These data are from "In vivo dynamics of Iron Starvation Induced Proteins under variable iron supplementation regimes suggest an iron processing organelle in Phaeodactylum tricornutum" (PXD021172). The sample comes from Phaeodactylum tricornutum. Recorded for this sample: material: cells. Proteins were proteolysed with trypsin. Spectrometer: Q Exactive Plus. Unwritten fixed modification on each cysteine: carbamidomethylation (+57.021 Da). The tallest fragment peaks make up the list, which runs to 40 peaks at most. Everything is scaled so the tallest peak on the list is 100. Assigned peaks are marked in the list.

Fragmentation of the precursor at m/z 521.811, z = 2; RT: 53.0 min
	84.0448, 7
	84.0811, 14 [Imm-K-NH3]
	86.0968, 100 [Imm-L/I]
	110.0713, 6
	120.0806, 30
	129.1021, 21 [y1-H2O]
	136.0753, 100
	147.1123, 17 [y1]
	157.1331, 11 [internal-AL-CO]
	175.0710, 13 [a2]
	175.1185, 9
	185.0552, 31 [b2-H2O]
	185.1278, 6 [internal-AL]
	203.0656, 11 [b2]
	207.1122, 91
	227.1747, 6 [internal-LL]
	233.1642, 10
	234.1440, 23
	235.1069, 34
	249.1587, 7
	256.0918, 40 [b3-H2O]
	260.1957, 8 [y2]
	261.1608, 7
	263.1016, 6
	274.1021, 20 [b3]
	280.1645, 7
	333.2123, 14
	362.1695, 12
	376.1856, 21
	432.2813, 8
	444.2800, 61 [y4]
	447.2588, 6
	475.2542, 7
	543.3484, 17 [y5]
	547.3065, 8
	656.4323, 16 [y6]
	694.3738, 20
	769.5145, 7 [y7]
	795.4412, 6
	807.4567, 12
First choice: DSALLVPSLK - very high
Mods: none; Chemical formula: C47H83N11O15; Share of listed intensity explained: 47%; Protein match: Eukaryotic translation initiation factor 3 subunit A (PHATRDRAFT_46320, B7G0T8); Position in protein: 152-161; Order not fixed by the main ion series: D1-S2, P7-S8
Probably co-isolated: AYLFDVVSK, 2+, precursor 521.28. Ions: 234.1440 y2, 235.1069 b2, 333.2123 y3, 432.2813 y4, 547.3065 y5, 694.3738 y6, 807.4567 y7